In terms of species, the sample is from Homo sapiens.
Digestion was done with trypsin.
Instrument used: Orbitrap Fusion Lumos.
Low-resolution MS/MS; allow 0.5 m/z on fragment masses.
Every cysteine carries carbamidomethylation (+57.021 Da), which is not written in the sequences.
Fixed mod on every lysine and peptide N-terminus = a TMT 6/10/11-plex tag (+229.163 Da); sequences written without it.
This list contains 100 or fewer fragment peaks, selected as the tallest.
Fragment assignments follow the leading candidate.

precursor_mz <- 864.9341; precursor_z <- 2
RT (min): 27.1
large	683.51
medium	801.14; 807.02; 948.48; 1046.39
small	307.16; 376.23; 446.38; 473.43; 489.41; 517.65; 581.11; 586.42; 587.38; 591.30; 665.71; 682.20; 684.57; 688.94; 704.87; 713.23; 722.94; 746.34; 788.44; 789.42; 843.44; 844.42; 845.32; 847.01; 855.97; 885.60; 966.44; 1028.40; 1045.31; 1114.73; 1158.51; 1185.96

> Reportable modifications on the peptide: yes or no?
Yes, phosphorylation on S2.

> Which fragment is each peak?
y2 +LK (489.41), y3 +P (586.42), y4 +P (683.51), y6 +SD (885.60), b6 (844.42), b8 +SD (1046.39), b2-98 (446.38), b6-98 (746.34), b8-98 (948.48), b8-18 (1028.40), p-18^2+ (855.97), y4 isotope (684.57), b6 isotope (845.32)

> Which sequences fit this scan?
FS(ph)AGGDSDPPLK
P(correct): 99%

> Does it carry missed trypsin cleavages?
Count: 0.

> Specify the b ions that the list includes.
b6 and b8.

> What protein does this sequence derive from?
Zinc finger CCCH domain-containing protein 11A (ZC3H11A, O75152), residues 289 to 300.

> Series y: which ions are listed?
y2, y3, y4 and y6.